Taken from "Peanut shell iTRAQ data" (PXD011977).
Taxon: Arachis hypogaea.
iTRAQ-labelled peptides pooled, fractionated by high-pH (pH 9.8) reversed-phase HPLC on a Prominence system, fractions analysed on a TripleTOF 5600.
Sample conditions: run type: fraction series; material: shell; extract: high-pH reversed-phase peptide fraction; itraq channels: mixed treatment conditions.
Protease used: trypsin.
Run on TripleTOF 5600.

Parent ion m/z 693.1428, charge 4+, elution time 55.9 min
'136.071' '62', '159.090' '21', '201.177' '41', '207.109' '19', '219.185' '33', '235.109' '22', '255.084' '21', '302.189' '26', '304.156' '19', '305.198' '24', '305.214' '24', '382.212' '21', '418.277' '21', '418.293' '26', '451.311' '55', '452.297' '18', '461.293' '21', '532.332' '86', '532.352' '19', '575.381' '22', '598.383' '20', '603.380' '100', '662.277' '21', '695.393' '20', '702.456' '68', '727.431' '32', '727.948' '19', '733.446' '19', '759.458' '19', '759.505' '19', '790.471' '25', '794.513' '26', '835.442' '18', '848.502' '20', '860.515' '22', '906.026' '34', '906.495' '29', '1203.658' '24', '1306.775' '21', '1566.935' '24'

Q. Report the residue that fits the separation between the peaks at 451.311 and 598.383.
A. That is a gap of 147.072, so it matches phenylalanine (F) (residue mass 147.068).

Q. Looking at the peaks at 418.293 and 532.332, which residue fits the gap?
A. Gap of 114.039 observed, consistent with residue mass 114.043 for asparagine (N).

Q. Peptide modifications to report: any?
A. The answer is yes: an iTRAQ 8-plex tag on the N-terminus and an iTRAQ 8-plex tag on K19.

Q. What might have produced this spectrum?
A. (+304.21)-INAVGTVDEIFEQVRPVFK(+304.21) (0.99)

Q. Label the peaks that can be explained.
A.
tag ion	305.21
b1	418.29
y1	451.31
internal VRPV	452.30
b2	532.33
a3	575.38
y2	598.38
b3	603.38
b4	702.46
y9++	727.43
b5	759.46
y4	794.51
y11++	848.50
b6	860.52
b9	1203.66
y8	1306.78
y10	1566.94

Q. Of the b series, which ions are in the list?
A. b1, b2, b3, b4, b5, b6 and b9.